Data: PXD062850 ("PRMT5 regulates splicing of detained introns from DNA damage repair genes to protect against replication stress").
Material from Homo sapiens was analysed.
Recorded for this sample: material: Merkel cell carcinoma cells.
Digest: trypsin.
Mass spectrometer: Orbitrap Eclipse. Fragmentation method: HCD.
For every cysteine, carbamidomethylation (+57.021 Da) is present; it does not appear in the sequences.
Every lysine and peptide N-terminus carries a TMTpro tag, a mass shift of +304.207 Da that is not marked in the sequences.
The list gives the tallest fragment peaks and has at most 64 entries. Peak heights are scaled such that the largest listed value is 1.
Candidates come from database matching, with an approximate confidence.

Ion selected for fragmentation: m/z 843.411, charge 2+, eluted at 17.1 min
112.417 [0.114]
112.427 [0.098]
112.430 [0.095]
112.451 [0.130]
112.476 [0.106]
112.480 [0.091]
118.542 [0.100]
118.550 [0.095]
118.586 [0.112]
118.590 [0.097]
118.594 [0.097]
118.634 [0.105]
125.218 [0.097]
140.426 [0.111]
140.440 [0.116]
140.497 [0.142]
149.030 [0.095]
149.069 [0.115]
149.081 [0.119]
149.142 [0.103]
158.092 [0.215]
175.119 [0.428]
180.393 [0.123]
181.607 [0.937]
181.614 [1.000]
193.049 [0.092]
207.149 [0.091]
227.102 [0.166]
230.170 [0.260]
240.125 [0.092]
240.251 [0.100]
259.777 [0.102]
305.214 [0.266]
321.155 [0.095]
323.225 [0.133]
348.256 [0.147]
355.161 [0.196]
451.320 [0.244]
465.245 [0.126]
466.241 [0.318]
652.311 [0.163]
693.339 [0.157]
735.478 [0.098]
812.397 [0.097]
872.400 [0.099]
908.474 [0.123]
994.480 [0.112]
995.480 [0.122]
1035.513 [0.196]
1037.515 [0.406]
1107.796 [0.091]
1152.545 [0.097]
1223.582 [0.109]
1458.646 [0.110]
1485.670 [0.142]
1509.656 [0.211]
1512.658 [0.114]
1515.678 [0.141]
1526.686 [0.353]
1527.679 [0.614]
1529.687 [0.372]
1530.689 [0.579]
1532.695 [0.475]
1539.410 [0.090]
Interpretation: CADELTPEQYR
P(correct): 90%
Chemical formula: C65[13C]7H113N17[15N]2O25S
Monoisotopic mass: 1684.8051 Da
Matched intensity: 15%
Bonds covered: 5 of 10
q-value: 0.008
Taxon: Homo sapiens
Order not fixed by the main ion series: A2-D3, E4-T6, P7-E8, Q9-Y10
Labelled peaks: 175.12 is y1, 466.24 is y3, 1035.51 is y8, 465.25 is b1, 994.48 is b6, 158.09 is y1-NH3, 321.16 is y2-NH3, 305.21 is intact tag, 995.48 is b6 M+1